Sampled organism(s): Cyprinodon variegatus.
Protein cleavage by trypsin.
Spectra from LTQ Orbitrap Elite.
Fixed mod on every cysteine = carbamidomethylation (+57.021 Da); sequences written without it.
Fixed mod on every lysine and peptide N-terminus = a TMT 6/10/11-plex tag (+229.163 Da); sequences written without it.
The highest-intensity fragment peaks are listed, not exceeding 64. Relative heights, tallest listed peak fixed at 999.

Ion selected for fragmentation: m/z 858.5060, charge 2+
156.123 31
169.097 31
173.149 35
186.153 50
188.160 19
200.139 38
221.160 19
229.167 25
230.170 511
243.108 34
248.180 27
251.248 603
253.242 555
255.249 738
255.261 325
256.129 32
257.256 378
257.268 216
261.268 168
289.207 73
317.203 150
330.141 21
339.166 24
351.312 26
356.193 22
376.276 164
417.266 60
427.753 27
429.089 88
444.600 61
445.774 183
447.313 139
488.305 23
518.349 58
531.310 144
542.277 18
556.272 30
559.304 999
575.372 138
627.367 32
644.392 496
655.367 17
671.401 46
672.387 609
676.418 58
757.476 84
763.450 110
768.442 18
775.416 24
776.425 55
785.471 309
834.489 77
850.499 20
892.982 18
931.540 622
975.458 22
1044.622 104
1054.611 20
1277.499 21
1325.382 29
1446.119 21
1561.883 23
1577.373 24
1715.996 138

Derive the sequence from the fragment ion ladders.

The precursor ion at m/z 858.5060 carries charge 2+, so its neutral mass is 1714.997 Da.

Reading the y ions from the C-terminus, with water plus a proton (19.018) as the start:
y1 376.276: +357.258 = K(+229.16)
y2 447.313: +71.037 = A
y3 518.349: +71.036 = A
y4 575.372: +57.023 = G
y5 676.418: +101.046 = T
y6 763.450: +87.032 = S
y7 834.489: +71.039 = A
y8 931.540: +97.051 = P
y9 1044.622: +113.082 = L/I
Remaining mass between the last y ion and MH+: 671.38 = a gap of unknown composition

Beginning at a proton (1.007), read the b ions from the N-terminus:
b1 317.203: +316.196 = S with the terminal +229.16
b3 559.304: +242.101 = possibly N + Q
b4 672.387: +113.083 = L/I
b5 785.471: +113.084 = L/I

Reading, N- to C-terminus: S<gap 242.101>LLPASTGAAK (unresolved stretches are given as masses). Mass does not tell L from I, so L stands for either.

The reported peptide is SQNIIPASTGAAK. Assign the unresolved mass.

242.101 Da is QN, whose residues add up to 242.102.
Whole peptide: calculated 1714.998 Da, measured 1714.997.

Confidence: near certain
What each peak is: [(559.304, "b3"), (931.540, "y8"), (672.387, "b4"), (230.170, "cleaved tag"), (644.392, "a4"), (785.471, "b5"), (376.276, "y1"), (317.203, "b1"), (531.310, "a3"), (447.313, "y2"), (575.372, "y4"), (1715.996, "parent"), (763.450, "y6"), (1044.622, "y9"), (757.476, "a5"), (834.489, "y7"), (289.207, "a1"), (417.266, "a2"), (676.418, "y5"), (518.349, "y3"), (243.108, "internal QN"), (256.129, "internal PAS"), (169.097, "internal PA"), (356.193, "internal QNI"), (542.277, "b3-17"), (768.442, "b5-17"), (655.367, "b4-17")]